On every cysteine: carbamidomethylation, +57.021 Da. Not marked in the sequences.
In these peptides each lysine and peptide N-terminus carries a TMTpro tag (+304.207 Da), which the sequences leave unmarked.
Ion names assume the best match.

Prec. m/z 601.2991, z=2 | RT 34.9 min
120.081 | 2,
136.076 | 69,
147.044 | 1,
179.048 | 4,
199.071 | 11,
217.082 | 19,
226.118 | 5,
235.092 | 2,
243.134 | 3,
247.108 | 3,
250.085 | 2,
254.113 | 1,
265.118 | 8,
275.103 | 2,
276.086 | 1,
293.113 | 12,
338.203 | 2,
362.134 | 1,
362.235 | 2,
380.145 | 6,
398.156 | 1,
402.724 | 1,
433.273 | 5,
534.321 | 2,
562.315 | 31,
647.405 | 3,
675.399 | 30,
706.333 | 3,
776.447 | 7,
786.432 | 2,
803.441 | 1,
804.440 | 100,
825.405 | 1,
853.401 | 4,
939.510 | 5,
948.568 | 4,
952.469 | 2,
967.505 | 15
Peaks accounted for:
235.092	y2 +ES
398.156	y3 +Y
362.235	b1 +G
433.273	b2 +A
562.315	b3 +E
675.399	b4 +L
804.440	b5 +E
967.505	b6 +Y
217.082	y2-H2O
380.145	y3-H2O
786.432	b5-H2O
534.321	a3
647.405	a4
776.447	a5
939.510	a6
243.134	EL internal
265.118	EY-CO internal
275.103	EY-H2O internal
293.113	EY internal
136.076	imm Y
Best match: GAELEYES
Confidence in the match: 99%
Modifications: only the fixed ones | Elemental formula: C46[13C]7H81N9[15N]2O20 | Precursor mass error: +0.1 ppm | Share of listed intensity explained: 86% | Bond coverage: 6 of 7 | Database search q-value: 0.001 | From protein: Unconventional myosin-Va (Myo5a, Q99104) | Location: 1198-1205 | Measured neutral mass: 1200.584 Da

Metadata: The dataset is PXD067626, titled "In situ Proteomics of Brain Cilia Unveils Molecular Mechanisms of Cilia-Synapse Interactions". Source organism: Mus musculus. Recorded for this sample: extract: streptavidin-enriched biotinylated proteins; fraction: fraction 1. Proteins were proteolysed with trypsin. Fragmentation mode: HCD.